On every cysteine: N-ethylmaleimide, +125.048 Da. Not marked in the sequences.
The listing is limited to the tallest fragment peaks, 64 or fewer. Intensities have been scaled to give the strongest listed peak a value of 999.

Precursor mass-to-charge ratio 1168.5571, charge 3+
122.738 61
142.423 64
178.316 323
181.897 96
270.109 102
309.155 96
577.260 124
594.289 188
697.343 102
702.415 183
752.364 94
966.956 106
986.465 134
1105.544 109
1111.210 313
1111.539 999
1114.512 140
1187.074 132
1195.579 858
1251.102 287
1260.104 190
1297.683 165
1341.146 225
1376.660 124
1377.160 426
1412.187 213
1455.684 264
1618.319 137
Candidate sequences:
* DGPPNLSAAYQPTTASSTGNFEANSSVHGGQISLK [90%]
Mods: none; Elemental formula: C149H231N43O55; Calculated mass: 3502.6601 Da; Explained intensity: 76%; Bonds covered: 11 of 34
Peak annotations: y7 (702.42); y13 (1297.68); y19++ (966.96); y24++ (1195.58); y26++ (1341.15); y27++ (1376.66); y28++ (1412.19); y29++ (1455.68); y33+++ (1111.21); b3 (270.11); b6 (594.29); b8 (752.36); b10 (986.47); b11 (1114.51); y24-NH3++ (1187.07); y25-NH3++ (1251.10); b6-NH3 (577.26); PPN internal (309.16); y33+++ isotope (1111.54)

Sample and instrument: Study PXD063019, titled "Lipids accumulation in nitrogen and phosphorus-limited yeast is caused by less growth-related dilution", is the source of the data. Species listed for the study: Yarrowia lipolytica and Rhodotorula toruloides. The sample: strain: IFO0880; material: cells; method: label-free data-dependent acquisition, Orbitrap Fusion Lumos. Proteins were digested with trypsin. The spectra were recorded with HCD fragmentation.